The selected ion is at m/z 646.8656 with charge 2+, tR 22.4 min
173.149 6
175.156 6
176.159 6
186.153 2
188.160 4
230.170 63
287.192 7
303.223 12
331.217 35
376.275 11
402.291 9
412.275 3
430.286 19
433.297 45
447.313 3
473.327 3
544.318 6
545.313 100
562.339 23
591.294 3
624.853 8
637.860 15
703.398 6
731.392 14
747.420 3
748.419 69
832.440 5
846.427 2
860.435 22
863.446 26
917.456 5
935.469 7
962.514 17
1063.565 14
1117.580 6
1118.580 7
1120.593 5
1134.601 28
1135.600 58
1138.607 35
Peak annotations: y1 = 376.275, y2 = 433.297, y3 = 562.339, y4 = 748.419, y5 = 863.446, y6 = 962.514, b1 = 331.217, b2 = 430.286, b3 = 545.313, b4 = 731.392, b5 = 860.435, b6 = 917.456, y5-NH3 = 846.427, b2-H2O = 412.275, a1 = 303.223, a2 = 402.291, a4 = 703.398, a5 = 832.440, precursor-H2O++ = 637.860, tag ion = 230.170
Proposed sequence: (tmt)-TVDWEGK(tmt)
Reliability: 0.99
Modifications: a TMT 6/10/11-plex tag on the N-terminus and a TMT 6/10/11-plex tag on K7
Explained intensity: 70%
Bonds covered: 6 of 6
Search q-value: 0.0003
Observed mass: 1291.717 Da
Residues whose order the peaks leave open: none

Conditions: The sample originates from Arabidopsis thaliana. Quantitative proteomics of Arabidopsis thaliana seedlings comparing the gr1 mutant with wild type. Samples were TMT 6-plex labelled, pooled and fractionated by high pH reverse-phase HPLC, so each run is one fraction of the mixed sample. Recorded for this sample: material: seedling. Proteolytic enzyme: trypsin. The measurements used Q Exactive as the mass spectrometer and HCD for fragmentation.